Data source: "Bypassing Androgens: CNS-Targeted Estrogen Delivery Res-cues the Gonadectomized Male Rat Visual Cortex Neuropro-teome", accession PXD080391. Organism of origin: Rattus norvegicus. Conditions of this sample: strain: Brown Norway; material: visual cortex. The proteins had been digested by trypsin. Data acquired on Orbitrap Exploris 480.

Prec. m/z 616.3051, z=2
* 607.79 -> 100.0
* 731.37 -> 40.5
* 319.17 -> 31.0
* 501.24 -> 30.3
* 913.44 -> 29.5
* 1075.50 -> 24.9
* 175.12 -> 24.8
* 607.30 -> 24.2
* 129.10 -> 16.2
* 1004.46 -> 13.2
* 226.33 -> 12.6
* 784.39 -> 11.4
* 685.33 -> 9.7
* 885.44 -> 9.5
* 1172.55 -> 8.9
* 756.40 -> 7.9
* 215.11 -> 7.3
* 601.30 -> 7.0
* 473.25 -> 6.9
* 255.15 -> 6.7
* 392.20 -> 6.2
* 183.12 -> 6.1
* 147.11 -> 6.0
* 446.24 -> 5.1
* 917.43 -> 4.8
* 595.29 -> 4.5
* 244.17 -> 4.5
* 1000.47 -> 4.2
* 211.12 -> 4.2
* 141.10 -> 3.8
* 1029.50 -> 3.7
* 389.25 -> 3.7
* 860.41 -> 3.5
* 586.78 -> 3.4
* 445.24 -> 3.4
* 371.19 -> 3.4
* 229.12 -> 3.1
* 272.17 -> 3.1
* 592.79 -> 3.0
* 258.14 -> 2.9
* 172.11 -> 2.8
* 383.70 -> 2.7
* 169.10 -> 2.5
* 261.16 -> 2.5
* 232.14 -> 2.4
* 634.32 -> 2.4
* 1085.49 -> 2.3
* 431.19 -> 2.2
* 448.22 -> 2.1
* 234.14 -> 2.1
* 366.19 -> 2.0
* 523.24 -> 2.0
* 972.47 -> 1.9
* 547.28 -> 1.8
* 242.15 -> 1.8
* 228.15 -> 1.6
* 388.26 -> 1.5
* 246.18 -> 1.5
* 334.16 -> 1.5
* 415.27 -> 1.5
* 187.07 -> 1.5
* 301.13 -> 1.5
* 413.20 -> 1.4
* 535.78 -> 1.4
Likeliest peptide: RASGEPSVESGR
Confidence: confident
Elemental formula: C48H82N18O20
Theoretical neutral mass: 1230.5953 Da
Error: +0.3 ppm
Intensity explained: 75%
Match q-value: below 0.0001
From protein: Dihydropyrimidinase-related protein 2 (Dpysl2, A0A8I6ANE0)
Protein positions: 84-95
Species: Rattus norvegicus
Marked peaks:
ion	m/z
y1	175.12
y2	232.14
y3	319.17
y4	448.22
y5	547.28
y6	634.32
y7	731.37
y7(2+)	366.19
y8	860.41
y9	917.43
y10	1004.46
y11	1075.50
b2	228.15
b5	501.24
b7	685.33
b8	784.39
b9	913.44
b10	1000.47
y2-NH3	215.11
y4-NH3	431.19
b2-NH3	211.12
b7-H2O(2+)	334.16
b8-H2O(2+)	383.70
a5	473.25
a8	756.40
a9	885.44
a10	972.47
parent-H2O(2+)	607.30
parent-NH3(2+)	607.79
int. GE	187.07
int. VE	229.12
int. EPSV	413.20